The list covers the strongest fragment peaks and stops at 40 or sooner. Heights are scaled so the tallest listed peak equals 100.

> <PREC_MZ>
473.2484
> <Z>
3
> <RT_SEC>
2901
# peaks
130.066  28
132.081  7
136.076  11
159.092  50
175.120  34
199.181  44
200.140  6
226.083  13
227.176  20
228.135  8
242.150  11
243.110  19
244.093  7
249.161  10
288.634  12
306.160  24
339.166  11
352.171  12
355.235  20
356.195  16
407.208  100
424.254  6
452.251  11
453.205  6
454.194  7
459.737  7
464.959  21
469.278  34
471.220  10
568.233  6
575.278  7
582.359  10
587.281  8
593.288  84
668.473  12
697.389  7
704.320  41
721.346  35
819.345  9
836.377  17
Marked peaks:
159.092  Imm-W
175.120  y1
199.181  a2
200.140  int NL-CO
227.176  b2
228.135  int NL
242.150  int LQ
243.110  int QN
244.093  int DQ
288.634  y4-NH3^2+
306.160  y2
352.171  y5-H2O^2+
355.235  b3
356.195  int LQN
407.208  y3
452.251  b4-NH3
469.278  b4
471.220  int QNLD
575.278  y4-H2O
582.359  b5
587.281  y9-H2O^2+
593.288  y4
697.389  b6
704.320  y5-NH3
721.346  y5
819.345  y6-NH3
836.377  y6
Hits:
#1 ILQNLDQWTMR - 99%
Elemental formula: C62H100N18O18S
Intensity explained: 82%
Backbone bonds with an ion: 9 of 10

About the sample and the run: The sample analysed here came from Homo sapiens. Digestion was done with trypsin. Spectra were acquired by HCD fragmentation.